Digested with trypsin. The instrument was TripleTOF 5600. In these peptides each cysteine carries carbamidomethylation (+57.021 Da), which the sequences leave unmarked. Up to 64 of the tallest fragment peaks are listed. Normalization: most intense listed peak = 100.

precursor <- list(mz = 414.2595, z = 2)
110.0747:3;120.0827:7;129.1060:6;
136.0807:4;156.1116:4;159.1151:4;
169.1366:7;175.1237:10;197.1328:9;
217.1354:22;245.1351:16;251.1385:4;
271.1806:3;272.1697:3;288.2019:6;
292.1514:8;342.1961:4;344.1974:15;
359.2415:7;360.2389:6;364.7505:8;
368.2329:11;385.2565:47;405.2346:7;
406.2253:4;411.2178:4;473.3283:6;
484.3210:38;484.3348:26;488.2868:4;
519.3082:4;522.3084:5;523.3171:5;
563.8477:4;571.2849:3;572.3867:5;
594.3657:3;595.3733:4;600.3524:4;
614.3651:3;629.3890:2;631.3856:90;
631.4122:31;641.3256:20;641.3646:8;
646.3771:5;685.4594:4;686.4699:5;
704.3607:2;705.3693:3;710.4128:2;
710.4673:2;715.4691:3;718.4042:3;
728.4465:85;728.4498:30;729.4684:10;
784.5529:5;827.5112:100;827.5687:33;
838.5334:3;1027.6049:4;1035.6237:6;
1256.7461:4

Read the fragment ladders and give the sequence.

Precursor m/z 414.2595 at 2+ works out to 826.504 Da neutral mass.

y-ion ladder, read starting at the C-terminus, from H2O plus a proton (19.018):
y2 288.2019: +269.1841 = possibly L/I + R
y3 385.2565: +97.0546 = P
y4 484.3210: +99.0645 = V
y5 631.3856: +147.0646 = F
y6 728.4465: +97.0609 = P
Step from the last y ion to MH+: 99.07 = V

What the steps support is VPFVP[269.1841]; they leave the rest open.

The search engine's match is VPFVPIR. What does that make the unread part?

IR accounts for the 269.1841 gap (calc. 269.185).
Calculated mass 826.507 Da; observed 826.504 Da.

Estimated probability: 99%
Peaks accounted for: 120.0827 is immonium F | 169.1366 is a2 | 271.1806 is y2-NH3 | 288.2019 is y2 | 344.1974 is b3 | 368.2329 is y3-NH3 | 385.2565 is y3 | 484.3210 is y4 | 522.3084 is b5-H2O | 614.3651 is y5-NH3 | 631.3856 is y5 | 728.4465 is y6 | 827.5112 is prec